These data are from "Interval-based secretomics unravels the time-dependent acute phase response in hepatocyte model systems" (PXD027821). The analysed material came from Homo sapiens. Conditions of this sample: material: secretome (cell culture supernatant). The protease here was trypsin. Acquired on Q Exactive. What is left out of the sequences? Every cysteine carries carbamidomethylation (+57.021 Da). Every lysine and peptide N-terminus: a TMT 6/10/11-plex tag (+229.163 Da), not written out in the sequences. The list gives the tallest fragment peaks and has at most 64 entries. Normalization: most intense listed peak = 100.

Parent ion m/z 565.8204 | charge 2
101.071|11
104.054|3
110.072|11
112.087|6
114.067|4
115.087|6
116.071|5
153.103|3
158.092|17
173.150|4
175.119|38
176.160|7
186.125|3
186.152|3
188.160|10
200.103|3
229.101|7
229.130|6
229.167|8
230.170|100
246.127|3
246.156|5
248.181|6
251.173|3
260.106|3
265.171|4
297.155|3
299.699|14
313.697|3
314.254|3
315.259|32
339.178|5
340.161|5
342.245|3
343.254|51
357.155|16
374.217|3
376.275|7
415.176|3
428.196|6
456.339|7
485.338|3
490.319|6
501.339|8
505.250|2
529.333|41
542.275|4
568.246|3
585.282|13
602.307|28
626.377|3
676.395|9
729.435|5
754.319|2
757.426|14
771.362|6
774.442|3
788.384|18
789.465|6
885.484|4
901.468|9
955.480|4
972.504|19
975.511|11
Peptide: LWPMQAR
Confidence: firm
Mods: only the fixed ones
Elemental formula: C49[13C]4H84N13[15N]O11S
Calculated monoisotopic mass: 1129.6269 Da
Error: -0.6 ppm
From protein: Ubiquitin carboxyl-terminal hydrolase 7 (USP7, Q93009)
Taxon: Homo sapiens
Residues the ladder does not order: none
Fragment matches: imm Q at 101.071; imm M at 104.054; imm R-NH3 at 112.087; y1-NH3 at 158.092; y1 at 175.119; internal-QA at 200.103; internal-PM at 229.101; y2-NH3 at 229.130; intact tag at 230.170; y2 at 246.156; internal-MQ at 260.106; a1 at 315.259; b1 at 343.254; y3 at 374.217; internal-PMQA at 428.196; a2 at 501.339; y4 at 505.250; b2 at 529.333; y5-NH3 at 585.282; y5 at 602.307; a4 at 729.435; b4 at 757.426; y6-NH3 at 771.362; y6 at 788.384; b5 at 885.484